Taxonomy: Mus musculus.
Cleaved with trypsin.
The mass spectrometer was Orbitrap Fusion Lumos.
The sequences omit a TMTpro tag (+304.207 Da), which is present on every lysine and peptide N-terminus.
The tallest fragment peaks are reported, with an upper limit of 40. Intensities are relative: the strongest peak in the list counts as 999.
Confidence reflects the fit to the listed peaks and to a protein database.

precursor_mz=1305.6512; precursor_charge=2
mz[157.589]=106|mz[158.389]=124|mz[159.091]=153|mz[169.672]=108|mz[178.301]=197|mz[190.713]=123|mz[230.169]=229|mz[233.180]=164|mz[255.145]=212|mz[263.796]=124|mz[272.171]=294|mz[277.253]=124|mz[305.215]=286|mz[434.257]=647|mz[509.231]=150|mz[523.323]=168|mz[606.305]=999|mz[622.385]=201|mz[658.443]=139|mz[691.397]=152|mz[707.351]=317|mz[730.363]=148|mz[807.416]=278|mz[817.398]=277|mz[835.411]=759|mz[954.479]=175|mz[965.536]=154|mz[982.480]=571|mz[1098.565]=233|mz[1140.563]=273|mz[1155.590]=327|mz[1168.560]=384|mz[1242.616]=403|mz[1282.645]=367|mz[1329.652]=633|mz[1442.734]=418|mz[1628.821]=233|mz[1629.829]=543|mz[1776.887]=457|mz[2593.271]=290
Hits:
1) EGDTQFWLSSGPALSGSWQPR: 99%
Modifications: only the fixed ones; Calculated monoisotopic mass: 2609.2835 Da; Precursor error: +1.7 ppm; Cleavages seen: 13 of 20; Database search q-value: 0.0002; Protein match: CD109 antigen (Cd109, Q8R422); Residues: 1120-1140; Observed mass: 2609.288 Da; Order not fixed by the main ion series: G2-D3, P12-L14, G16-Q19, P20-R21
Identified fragments: 159.091 = imm. W; 255.145 = y(2)-NH3+; 272.171 = y(2)+; 305.215 = whole tag; 434.257 = b(1)+; 606.305 = b(3)+; 707.351 = b(4)+; 730.363 = y(6)+; 807.416 = a(5)+; 817.398 = y(7)+; 835.411 = b(5)+; 954.479 = a(6)+; 982.480 = b(6)+; 1098.565 = y(10)+; 1140.563 = a(7)+; 1155.590 = y(11)+; 1168.560 = b(7)+; 1242.616 = y(12)+; 1329.652 = y(13)+; 1442.734 = y(14)+; 1628.821 = y(15)+; 1776.887 = b(14)-NH3+